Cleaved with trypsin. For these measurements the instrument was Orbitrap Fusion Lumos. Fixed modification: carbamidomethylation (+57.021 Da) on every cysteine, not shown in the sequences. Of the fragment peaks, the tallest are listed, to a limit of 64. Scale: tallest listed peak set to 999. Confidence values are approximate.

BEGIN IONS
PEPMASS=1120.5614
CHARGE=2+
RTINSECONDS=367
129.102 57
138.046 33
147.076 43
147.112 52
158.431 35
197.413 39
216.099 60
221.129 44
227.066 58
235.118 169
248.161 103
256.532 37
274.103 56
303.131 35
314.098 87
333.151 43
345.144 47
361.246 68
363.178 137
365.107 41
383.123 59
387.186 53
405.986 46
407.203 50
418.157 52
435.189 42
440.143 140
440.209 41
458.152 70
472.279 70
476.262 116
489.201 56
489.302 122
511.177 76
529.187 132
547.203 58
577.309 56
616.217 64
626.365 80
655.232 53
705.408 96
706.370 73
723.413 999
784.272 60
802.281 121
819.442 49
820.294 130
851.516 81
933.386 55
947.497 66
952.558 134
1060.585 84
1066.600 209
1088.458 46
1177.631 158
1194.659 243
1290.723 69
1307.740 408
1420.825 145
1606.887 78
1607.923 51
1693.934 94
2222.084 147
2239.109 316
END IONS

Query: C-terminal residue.
Residue: lysine (K).

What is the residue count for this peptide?
It contains 21 residues.

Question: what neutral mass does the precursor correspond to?
2239.108 Da, found by subtracting 1.00728 from the m/z and multiplying the difference by 2.

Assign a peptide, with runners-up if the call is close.
- EDSSGASGEILQNTKPHQITK, confident, 99%

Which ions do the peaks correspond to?
147.112 is y_1 +K, 248.161 is y_2 +T, 361.246 is y_3 +I, 489.302 is y_4 +Q, 626.365 is y_5 +H, 723.413 is y_6 +P, 851.516 is y_7 +K, 952.558 is y_8 +T, 1066.600 is y_9 +N, 1194.659 is y_10 +Q, 1307.740 is y_11 +L, 1420.825 is y_12 +I, 1606.887 is y_14 +GE, 1693.934 is y_15 +S, 547.203 is b_6, 820.294 is b_9 +SGE, 933.386 is b_10 +I, 129.102 is y_1-18, 472.279 is y_4-17, 705.408 is y_6-18, 1177.631 is y_10-17, 1290.723 is y_11-17, 227.066 is b_2-18, 314.098 is b_3-18, 458.152 is b_5-18, 529.187 is b_6-18, 616.217 is b_7-18, 802.281 is b_9-18, 216.099 is int. NT, 235.118 is int. PH, 274.103 is int. SGE, 303.131 is int. SSGA, 363.178 is int. PHQ, 387.186 is int. SGEI, 476.262 is int. PHQI, 577.309 is int. PHQIT